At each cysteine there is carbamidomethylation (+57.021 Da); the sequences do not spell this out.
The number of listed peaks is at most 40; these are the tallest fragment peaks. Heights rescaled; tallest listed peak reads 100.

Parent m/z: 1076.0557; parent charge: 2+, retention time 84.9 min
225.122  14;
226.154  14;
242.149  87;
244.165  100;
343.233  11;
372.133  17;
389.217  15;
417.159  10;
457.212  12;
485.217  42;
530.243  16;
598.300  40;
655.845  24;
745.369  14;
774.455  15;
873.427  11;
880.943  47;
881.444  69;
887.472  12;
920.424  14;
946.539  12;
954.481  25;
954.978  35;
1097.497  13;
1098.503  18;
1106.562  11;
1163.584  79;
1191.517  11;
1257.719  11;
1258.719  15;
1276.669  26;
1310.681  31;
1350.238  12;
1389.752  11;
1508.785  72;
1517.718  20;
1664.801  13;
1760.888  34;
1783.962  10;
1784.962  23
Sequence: DSVDLLPTPGPATPWTAGLSR
Match probability: 90%
PTMs: none
Molecular formula: C96H151N25O31
Intensity explained: 31%
Cleavages seen: 6 of 20
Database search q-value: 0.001
Protein's organism: Nasonia vitripennis
Peak assignments: 242.15 AGL internal, 1163.58 b12, 1508.79 y15, 1310.68 y13, 655.85 y13 2+, 530.24 b5, 887.47 y8, 417.16 b4

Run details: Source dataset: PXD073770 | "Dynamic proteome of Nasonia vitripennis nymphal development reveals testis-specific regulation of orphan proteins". The sample originates from Nasonia vitripennis. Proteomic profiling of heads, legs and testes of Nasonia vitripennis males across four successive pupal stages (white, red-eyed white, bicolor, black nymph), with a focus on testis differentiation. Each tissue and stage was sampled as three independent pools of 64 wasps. Proteins were subjected to digestion with trypsin. Spectra from Q Exactive HF.